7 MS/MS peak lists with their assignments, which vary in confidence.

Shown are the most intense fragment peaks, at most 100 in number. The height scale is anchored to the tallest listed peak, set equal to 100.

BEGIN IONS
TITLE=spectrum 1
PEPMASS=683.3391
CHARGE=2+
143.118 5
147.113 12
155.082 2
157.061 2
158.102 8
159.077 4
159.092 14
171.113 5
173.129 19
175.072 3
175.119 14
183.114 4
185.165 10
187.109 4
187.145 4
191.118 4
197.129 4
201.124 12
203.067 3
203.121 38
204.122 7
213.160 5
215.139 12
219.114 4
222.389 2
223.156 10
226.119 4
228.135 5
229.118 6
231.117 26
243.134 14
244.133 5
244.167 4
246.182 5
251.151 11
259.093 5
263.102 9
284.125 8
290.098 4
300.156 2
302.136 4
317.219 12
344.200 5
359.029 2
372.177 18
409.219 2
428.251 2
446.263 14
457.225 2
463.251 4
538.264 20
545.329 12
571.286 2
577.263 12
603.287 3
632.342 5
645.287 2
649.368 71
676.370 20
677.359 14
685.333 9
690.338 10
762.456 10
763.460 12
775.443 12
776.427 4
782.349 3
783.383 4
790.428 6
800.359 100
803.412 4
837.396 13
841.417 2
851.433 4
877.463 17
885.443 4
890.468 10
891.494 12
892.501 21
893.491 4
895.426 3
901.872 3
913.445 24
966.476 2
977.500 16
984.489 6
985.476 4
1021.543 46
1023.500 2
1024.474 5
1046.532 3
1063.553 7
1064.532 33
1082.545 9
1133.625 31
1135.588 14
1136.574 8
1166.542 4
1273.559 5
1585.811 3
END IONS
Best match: DSVWSLVDNTTK at M+1 (prob. 80%)
Neutral mass: 1364.664 Da (M+1 peak)
Identified fragments: 877.46 is y8, 677.36 is y6, 159.09 is imm W, 147.11 is y1, 284.13 is b3-H2O, 1063.55 is y9, 790.43 is y7, 302.14 is b3, 463.25 is y4, 203.07 is b2, 175.07 is a2, 1046.53 is y9-NH3

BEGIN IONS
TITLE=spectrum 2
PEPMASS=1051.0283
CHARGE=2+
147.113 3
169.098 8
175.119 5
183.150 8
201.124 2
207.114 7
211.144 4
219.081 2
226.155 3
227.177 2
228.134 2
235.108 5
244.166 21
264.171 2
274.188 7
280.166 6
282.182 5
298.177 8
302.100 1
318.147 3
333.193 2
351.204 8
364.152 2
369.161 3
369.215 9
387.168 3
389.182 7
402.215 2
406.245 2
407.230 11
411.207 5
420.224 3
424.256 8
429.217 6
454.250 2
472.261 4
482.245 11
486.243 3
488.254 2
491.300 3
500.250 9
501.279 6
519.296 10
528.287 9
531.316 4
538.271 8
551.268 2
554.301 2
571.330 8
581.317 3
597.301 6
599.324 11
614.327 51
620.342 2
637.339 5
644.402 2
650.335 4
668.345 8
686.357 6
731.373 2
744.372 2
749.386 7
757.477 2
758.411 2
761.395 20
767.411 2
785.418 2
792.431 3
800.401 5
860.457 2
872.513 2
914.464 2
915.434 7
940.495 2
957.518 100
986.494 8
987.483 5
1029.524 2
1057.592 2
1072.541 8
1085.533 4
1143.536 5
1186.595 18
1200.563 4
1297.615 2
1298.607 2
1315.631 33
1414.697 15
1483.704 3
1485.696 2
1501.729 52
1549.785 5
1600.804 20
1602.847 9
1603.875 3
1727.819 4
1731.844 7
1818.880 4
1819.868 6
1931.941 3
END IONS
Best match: APISMVSVENDPVFPNEVR at M+1 (prob. 99%)
Cleavages seen: 15 of 18 | Neutral mass: 2100.042 Da (M+1 peak) | Order not fixed by the main ion series: A1-P2, P15-E17
Identified fragments: 957.52 is y8, 1501.73 is y13, 614.33 is y5, 1315.63 is y11, 761.40 is y6, 1600.80 is y14, 1186.60 is y10, 1414.70 is y12, 599.32 is b6, 482.25 is b5-H2O, 528.29 is PISMV internal, 500.25 is b5, 369.22 is b4, 298.18 is PIS internal, 183.15 is PI-CO internal, 169.10 is b2, 1072.54 is y9, 571.33 is a6, 351.20 is b4-H2O, 668.35 is b7-H2O, 274.19 is y2, 1731.84 is y15, 280.17 is PIS-H2O internal, 429.22 is PISM internal, 686.36 is b7, 597.30 is y5-NH3, 175.12 is y1, 282.18 is b3, 1143.54 is b11, 1818.88 is y16, 211.14 is PI internal, 472.26 is a5, 1483.70 is y13-H2O, 581.32 is b6-H2O, 1931.94 is y17, 318.15 is SMV internal, 744.37 is y6-NH3, 767.41 is b8-H2O, 219.08 is SM internal, 264.17 is b3-H2O, 860.46 is y7, 1298.61 is y11-NH3, 940.50 is y8-NH3, 201.12 is IS internal, 1297.62 is y11-H2O, 785.42 is b8, 914.46 is b9

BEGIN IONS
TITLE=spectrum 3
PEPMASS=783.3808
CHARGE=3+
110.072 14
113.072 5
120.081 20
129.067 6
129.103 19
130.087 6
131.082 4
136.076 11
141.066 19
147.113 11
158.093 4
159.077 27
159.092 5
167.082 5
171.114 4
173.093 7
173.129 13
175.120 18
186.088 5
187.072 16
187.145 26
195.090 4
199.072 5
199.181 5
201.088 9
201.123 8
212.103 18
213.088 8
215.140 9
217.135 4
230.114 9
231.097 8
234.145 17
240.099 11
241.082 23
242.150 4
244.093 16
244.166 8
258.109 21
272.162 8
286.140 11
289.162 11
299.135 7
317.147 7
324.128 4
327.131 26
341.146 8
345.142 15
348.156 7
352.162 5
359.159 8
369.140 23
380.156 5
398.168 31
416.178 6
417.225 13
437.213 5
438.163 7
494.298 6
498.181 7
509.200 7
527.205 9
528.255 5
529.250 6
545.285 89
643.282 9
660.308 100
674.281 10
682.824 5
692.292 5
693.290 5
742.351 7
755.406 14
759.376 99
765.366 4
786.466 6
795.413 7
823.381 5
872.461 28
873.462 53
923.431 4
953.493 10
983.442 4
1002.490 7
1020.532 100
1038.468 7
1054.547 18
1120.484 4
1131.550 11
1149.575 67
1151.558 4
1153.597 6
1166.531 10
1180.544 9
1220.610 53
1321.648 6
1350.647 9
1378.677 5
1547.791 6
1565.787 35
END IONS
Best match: EEQEQIIEGHVTSGSDIFISK at M+2 (prob. 45%) or EEQEQ(deam)IIEGHVTSGSDIFISK at M+1 (prob. 45%)
Either deamidation, or the instrument picked a heavier isotope.
Neutral mass: 2347.121 Da (M+2 peak)
Identified fragments (first sequence): 241.08 is b2-H2O, 369.14 is b3-H2O, 120.08 is imm F, 129.10 is y1-H2O, 1054.55 is y10, 234.15 is y2, 110.07 is imm H, 147.11 is y1, 953.49 is y9, 231.10 is a2, 359.16 is a3, 498.18 is b4-H2O, 795.41 is y15^2, 1038.47 is b9-H2O, 494.30 is y4, 130.09 is y1-NH3

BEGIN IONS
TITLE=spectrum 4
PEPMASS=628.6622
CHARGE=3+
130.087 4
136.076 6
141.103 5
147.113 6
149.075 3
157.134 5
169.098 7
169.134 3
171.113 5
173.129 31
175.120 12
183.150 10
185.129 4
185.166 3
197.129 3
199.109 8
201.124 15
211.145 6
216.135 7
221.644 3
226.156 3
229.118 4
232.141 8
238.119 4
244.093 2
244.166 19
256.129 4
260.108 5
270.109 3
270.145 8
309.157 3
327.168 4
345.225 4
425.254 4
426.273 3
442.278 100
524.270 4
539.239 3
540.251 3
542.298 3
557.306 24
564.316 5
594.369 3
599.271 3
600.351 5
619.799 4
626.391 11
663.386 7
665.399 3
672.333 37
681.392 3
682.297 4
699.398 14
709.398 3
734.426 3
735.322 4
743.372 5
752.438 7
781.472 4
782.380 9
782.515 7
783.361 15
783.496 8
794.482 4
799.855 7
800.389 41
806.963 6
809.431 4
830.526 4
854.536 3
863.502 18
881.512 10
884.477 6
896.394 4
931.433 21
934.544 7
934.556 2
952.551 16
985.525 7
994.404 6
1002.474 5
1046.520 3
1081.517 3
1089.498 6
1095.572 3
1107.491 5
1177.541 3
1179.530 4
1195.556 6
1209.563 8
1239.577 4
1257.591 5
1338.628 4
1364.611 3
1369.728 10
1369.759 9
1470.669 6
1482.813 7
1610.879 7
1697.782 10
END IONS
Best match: TVSKPIPASAMQDDPLGR at M+1 (prob. 99%)
Cleavages seen: 12 of 17 | Neutral mass: 1882.965 Da (M+1 peak) | Order not fixed by the main ion series: T1-V2, S3-I6, P7-A8
Identified fragments: 442.28 is y4, 800.39 is y7, 672.33 is y6, 173.13 is a2, 557.31 is y5, 931.43 is y8, 863.50 is b9-H2O, 952.55 is b10, 783.36 is y7-NH3, 201.12 is b2, 175.12 is y1, 626.39 is b6, 881.51 is b9, 183.15 is PI-CO internal, 782.38 is y7-H2O, 232.14 is y2, 270.15 is b3-H2O, 216.14 is SK internal, 169.10 is PA internal, 934.54 is b10-H2O, 211.15 is PI internal, 1089.50 is y10, 1257.59 is y12, 1002.47 is y9, 141.10 is PA-CO internal, 260.11 is MQ internal, 171.11 is LG internal, 238.12 is PAS-H2O internal, 1239.58 is y12-H2O, 794.48 is b8, 425.25 is y4-NH3, 345.23 is y3, 256.13 is PAS internal, 327.17 is PASA internal, 226.16 is KP internal, 426.27 is SKPI internal, 542.30 is b11^2, 221.64 is y4^2, 244.09 is QD internal

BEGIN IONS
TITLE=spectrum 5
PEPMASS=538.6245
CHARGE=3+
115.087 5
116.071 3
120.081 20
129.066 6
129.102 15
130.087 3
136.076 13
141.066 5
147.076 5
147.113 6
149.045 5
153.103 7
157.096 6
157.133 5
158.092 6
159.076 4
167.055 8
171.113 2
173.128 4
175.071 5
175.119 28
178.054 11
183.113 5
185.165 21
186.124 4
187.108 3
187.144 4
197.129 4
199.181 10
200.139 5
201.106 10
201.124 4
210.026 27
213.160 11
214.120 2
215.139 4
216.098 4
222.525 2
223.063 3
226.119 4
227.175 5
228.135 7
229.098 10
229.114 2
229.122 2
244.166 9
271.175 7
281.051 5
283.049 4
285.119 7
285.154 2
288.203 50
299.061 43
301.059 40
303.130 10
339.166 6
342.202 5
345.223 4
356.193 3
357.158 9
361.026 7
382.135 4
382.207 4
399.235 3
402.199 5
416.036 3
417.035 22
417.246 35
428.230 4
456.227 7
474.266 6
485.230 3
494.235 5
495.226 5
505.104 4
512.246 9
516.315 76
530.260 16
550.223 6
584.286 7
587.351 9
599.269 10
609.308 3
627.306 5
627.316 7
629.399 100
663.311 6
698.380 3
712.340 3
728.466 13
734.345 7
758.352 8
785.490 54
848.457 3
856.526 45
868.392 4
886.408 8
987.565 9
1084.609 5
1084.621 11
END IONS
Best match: SSQVGAPMAGVLVELR (prob. 99%)
Mass error: -5.6 ppm | Cleavages seen: 13 of 15 | Neutral mass: 1612.852 Da | Order not fixed by the main ion series: G5-A6
Identified fragments: 629.40 is y5, 516.32 is y4, 785.49 is y7, 288.20 is y2, 856.53 is y8, 417.25 is y3, 175.12 is y1, 185.17 is VL-CO internal, 530.26 is b6, 129.10 is VG-CO internal, 728.47 is y6, 1084.62 is y10, 213.16 is VL internal, 303.13 is b3, 357.16 is GAPM internal, 512.25 is b6-H2O, 987.57 is y9, 758.35 is b8, 886.41 is b10, 271.18 is y2-NH3, 285.12 is b3-H2O, 456.23 is PMAGV internal, 228.14 is QV internal, 129.07 is GA internal, 157.10 is VG internal, 158.09 is y1-NH3, 627.31 is b7, 147.08 is a2, 342.20 is LVE internal, 402.20 is b4, 175.07 is b2, 200.14 is QV-CO internal, 868.39 is b10-H2O, 226.12 is GAP internal, 216.10 is SQ internal, 356.19 is QVGA internal, 399.24 is y3-H2O, 285.15 is QVG internal

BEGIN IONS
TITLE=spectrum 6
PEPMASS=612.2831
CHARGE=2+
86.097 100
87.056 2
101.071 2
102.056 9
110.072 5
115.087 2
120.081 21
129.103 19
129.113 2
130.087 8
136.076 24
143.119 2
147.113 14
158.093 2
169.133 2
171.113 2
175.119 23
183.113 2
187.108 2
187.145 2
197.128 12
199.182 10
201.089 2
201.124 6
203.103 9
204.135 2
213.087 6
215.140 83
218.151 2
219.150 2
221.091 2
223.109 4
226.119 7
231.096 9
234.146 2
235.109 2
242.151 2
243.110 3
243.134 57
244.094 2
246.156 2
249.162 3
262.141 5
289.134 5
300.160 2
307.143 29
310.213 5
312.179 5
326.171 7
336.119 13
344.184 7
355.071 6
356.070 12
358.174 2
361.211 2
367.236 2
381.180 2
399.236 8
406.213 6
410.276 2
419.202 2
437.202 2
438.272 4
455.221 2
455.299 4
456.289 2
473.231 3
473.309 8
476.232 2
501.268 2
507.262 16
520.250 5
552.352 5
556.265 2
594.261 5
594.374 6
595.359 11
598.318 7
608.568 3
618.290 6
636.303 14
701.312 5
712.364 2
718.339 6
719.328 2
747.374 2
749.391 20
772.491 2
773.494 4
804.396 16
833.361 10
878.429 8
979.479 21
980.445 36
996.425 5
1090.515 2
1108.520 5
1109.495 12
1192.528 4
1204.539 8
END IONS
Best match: IEFDQNDVDK at M+1 (prob. 99%)
Cleavages seen: 8 of 9 | Neutral mass: 1222.552 Da (M+1 peak) | Order not fixed by the main ion series: Q5-N6
Identified fragments: 86.10 is imm L/I, 215.14 is a2, 243.13 is b2, 980.45 is y8, 120.08 is imm F, 129.10 is y1-H2O, 147.11 is y1, 1109.50 is y9, 833.36 is y7, 102.06 is imm E, 130.09 is y1-NH3, 344.18 is y3-NH3, 718.34 is y6, 701.31 is y6-NH3, 262.14 is y2, 243.11 is QN internal, 101.07 is imm Q, 361.21 is y3, 476.23 is y4, 87.06 is imm N, 244.09 is DQ internal

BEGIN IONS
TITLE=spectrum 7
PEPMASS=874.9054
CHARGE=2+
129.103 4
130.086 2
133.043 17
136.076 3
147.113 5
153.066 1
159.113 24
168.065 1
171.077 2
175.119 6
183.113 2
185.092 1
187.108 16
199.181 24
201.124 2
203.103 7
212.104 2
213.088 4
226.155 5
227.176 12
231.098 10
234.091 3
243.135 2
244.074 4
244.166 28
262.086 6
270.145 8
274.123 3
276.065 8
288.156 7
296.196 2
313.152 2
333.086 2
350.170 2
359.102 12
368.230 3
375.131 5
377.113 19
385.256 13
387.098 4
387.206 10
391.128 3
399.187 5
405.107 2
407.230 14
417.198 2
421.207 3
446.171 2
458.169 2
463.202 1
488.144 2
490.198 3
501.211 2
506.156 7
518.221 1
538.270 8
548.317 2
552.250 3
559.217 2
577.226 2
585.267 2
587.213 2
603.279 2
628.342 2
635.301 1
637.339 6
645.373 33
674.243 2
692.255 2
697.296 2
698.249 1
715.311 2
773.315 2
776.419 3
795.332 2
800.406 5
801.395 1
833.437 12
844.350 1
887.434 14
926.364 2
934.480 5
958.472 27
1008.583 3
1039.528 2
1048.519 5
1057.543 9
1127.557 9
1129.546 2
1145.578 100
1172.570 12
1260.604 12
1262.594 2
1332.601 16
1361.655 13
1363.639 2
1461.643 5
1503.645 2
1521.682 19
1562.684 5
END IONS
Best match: SVTEC(cam)DVASYVMYPK (prob. 99%)
Mass error: +9.5 ppm | Cleavages seen: 13 of 14 | Neutral mass: 1747.796 Da | Order not fixed by the main ion series: S1-V2
Identified fragments: 244.17 is y2, 958.47 is y8, 159.11 is a2, 133.04 is imm C(cam), 1332.60 is y11, 187.11 is b2, 887.43 is y7, 407.23 is y3, 1172.57 is y10, 1057.54 is y9, 538.27 is y4, 270.15 is b3-H2O, 506.16 is TEC(cam)D internal, 288.16 is b3, 637.34 is y5, 1461.64 is y12, 399.19 is b4-H2O, 1562.68 is y13, 800.41 is y6, 147.11 is y1, 375.13 is C(cam)DV internal, 226.16 is y2-H2O, 387.10 is EC(cam)D-H2O internal, 129.10 is y1-H2O, 136.08 is imm Y, 421.21 is VASY internal, 490.20 is VTEC(cam) internal, 391.13 is TEC(cam) internal, 405.11 is EC(cam)D internal, 417.20 is b4, 350.17 is SYV internal, 446.17 is C(cam)DVA internal, 559.22 is b5-H2O, 577.23 is b5, 692.26 is b6, 674.24 is b6-H2O, 773.32 is b7-H2O, 130.09 is y1-NH3, 1039.53 is y9-H2O, 844.35 is b8-H2O

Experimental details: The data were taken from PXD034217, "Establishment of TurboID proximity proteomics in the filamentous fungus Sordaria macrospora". The sample originates from Sordaria macrospora. Digestion protease: trypsin. Acquisition instrument: Q Exactive HF. Multiply charged fragments may be listed at their singly charged m/z, since the data were charge-deconvoluted.